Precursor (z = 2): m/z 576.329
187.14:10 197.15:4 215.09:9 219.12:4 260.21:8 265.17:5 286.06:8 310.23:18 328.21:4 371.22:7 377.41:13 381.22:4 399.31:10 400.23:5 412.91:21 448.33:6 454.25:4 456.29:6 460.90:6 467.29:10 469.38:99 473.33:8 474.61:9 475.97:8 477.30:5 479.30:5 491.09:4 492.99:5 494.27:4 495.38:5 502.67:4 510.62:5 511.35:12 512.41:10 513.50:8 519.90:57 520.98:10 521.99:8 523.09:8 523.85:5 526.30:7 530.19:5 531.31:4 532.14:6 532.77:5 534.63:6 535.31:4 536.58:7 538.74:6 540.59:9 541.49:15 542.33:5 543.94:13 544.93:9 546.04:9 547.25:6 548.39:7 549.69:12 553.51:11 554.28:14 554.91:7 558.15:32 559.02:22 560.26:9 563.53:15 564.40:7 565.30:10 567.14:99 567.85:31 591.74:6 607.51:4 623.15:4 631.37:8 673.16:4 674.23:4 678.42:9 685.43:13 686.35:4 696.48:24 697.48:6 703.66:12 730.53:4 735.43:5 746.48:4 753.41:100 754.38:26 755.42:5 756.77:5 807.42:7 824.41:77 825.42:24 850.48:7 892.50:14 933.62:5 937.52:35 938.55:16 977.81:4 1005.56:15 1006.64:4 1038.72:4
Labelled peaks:
* 187.14 = a2
* 197.15 = b2-H2O
* 215.09 = b2
* 260.21 = y2
* 310.23 = b3-H2O
* 328.21 = b3
* 371.22 = a4
* 377.41 = y7²⁺
* 381.22 = b4-H2O
* 399.31 = b4
* 412.91 = y8²⁺
* 454.25 = y3
* 456.29 = b5
* 469.38 = y9²⁺
* 495.38 = b6-H2O
* 511.35 = y4
* 519.90 = y10²⁺
* 567.14 = parent-H2O²⁺
* 678.42 = y6-H2O
* 696.48 = y6
* 697.48 = y6+i
* 735.43 = y7-H2O
* 753.41 = y7
* 754.38 = y7+i
* 807.42 = y8-NH3
* 824.41 = y8
* 825.42 = y8+i
* 892.50 = b9
* 937.52 = y9
* 938.55 = y9+i
* 1005.56 = b10
* 1006.64 = b10+i
Peptide candidates:
  ITIAGGQGH[Carbamidomethyl]LK | more likely than not
Measured neutral mass: 1150.643 Da

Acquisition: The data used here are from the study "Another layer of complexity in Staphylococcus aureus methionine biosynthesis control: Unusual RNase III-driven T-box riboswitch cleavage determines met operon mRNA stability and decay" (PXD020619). Sample from Staphylococcus aureus subsp. aureus str. Newman. The sample: strain: Newman; material: cells; medium: chemically defined medium without methionine; treatment: methionine addition after methionine deprivation; dose: 10 mM methionine; time: 60 min after methionine addition; method: Orbitrap Elite, label-free. Digestion: trypsin. Fragmentation: CID. Fragment masses are of low resolution, good to about 0.5 m/z.